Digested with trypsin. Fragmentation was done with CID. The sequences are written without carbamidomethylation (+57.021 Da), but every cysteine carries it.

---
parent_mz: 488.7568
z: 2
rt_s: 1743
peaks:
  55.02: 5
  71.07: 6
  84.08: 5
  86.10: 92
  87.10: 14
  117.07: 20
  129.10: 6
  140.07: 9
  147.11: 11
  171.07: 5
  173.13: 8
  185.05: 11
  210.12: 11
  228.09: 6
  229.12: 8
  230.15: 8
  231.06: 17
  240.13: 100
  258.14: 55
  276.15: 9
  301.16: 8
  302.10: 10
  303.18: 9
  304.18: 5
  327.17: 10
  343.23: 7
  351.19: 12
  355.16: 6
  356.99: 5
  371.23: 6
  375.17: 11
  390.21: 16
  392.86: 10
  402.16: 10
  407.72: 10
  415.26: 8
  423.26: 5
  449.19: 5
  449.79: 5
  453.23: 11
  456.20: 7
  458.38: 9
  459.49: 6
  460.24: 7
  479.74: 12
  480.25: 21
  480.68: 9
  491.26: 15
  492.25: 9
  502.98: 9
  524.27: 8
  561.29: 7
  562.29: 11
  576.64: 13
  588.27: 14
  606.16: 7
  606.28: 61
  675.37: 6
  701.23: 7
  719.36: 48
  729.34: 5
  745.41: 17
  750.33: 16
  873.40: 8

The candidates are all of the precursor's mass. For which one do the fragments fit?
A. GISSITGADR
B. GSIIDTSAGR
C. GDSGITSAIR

B fits best.

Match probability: 99%
Annotated peaks:
86.10 Imm-L/I
230.15 a3
240.13 b3-H2O
258.14 b3
303.18 y3
351.19 y7-H2O++
371.23 b4
390.21 y4
407.72 y8-H2O++
460.24 y9++
479.74 p-H2O++
480.25 p-NH3++
491.26 y5
588.27 y6-H2O
606.28 y6
719.36 y7